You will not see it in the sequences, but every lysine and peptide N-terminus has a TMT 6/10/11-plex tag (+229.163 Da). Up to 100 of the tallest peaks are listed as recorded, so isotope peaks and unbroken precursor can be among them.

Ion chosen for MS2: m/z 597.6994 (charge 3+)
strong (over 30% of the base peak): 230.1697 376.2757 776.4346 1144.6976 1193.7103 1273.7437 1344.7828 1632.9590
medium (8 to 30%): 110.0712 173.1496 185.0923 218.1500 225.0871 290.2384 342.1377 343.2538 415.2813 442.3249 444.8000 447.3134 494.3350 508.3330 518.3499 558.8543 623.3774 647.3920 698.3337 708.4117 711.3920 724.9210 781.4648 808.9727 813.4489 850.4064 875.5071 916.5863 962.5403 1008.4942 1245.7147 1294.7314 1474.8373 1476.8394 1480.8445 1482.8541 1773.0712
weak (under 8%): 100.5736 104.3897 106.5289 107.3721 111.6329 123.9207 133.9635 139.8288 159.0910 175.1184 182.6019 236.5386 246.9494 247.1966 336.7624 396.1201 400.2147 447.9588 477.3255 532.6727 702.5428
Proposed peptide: IKESVEEAAK (0.99)
Modifications: only the fixed ones; Molecular formula: C71[13C]12H142N15[15N]3O24; Calculated mass: 1790.0758 Da; Error: +0.3 ppm; Explained intensity: 50%; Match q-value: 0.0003; Neutral mass: 1790.076 Da
Annotation:
mz,ion
376.2757,y1+ +K
447.3134,y2+ +A
518.3499,y3+ +A
647.3920,y4+ +E
776.4346,y5+ +E
875.5071,y6+ +V
962.5403,y7+ +S
724.9210,y9++ +KE
343.2538,b1+ +I
415.2813,b3++ +KE
916.5863,b4+ +S
508.3330,b5++ +V
1144.6976,b6+ +E
1273.7437,b7+ +E
1344.7828,b8+ +A
708.4117,b9++ +A
230.1697,tag ion

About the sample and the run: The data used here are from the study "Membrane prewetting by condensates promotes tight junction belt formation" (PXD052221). The specimen is from Canis lupus familiaris. The sample: strain: MDCK-II. The peptides come from proteins digested with trypsin. Mass spectrometer used: Orbitrap Fusion Lumos.